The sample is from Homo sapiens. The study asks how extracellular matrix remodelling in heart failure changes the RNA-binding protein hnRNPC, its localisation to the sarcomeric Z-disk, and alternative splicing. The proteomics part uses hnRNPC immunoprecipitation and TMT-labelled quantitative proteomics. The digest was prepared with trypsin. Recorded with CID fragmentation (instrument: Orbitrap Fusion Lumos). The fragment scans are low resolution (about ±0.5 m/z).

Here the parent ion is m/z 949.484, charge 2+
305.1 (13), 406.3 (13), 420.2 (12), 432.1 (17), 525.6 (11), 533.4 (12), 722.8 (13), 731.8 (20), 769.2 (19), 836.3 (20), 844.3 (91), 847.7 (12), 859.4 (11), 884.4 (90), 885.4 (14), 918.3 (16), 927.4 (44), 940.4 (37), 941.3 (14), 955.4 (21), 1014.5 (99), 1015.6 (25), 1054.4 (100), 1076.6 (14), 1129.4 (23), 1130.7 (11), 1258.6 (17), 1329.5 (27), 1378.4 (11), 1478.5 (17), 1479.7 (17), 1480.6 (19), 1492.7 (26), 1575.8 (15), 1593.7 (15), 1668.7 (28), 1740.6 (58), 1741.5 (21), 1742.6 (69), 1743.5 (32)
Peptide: [TMTpro]-TYAEDAVPTLTPC[Carbamidomethyl]R, very high, 99%
Explained intensity: 57%
Cleavages seen: 9 of 13
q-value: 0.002
Protein match: Cytochrome b-c1 complex subunit 1, mitochondrial (UQCRC1, P31930)
Termini: one end was not made by the enzyme
Annotation:
* 432.1 = y3
* 533.4 = y4
* 844.3 = y7
* 1014.5 = y9
* 1129.4 = y10
* 1258.6 = y11
* 1329.5 = y12
* 1492.7 = y13
* 406.3 = b1
* 884.4 = b5
* 955.4 = b6
* 1054.4 = b7
* 927.4 = a6
* 940.4 = prec-H2O(2+)
* 885.4 = b5+i
* 1015.6 = y9+i